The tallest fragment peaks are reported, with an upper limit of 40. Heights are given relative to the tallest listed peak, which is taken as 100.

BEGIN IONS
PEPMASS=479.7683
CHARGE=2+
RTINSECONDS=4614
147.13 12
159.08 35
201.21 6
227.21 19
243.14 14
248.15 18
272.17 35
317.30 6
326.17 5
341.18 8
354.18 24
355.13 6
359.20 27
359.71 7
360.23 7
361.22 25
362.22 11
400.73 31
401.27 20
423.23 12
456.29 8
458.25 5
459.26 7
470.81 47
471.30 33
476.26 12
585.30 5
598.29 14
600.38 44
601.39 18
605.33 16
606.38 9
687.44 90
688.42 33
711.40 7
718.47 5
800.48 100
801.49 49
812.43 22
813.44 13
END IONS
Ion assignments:
y7+: 800.48
y6+: 687.44
y7+ isotope: 801.49
p-H2O++: 470.81
y5+: 600.38
b3+: 272.17
y6+ isotope: 688.42
y7++: 400.73
b4+: 359.20
b8+: 812.43
y5+ isotope: 601.39
y2-NH3+: 243.14
b8+ isotope: 813.44
y1+: 147.13
b4-H2O+: 341.18
b5+: 456.29
y3+: 317.30
Sequence: SALSPWGIK
P(correct): 99%
Mods: none
Chemical formula: C45H71N11O12
Error: -6.6 ppm
Explained intensity: 64%
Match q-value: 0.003
Species: Prymnesium parvum

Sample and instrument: The biological source of the sample is Prymnesium parvum. Conditions of this sample: strain: 12B1; material: lyophilized cell pellet; extract: tryptic peptides (urea/SDS lysate). Protease used: trypsin. Acquired on Orbitrap Fusion with CID. Fragments were measured at unit resolution, so match them within 0.5 m/z.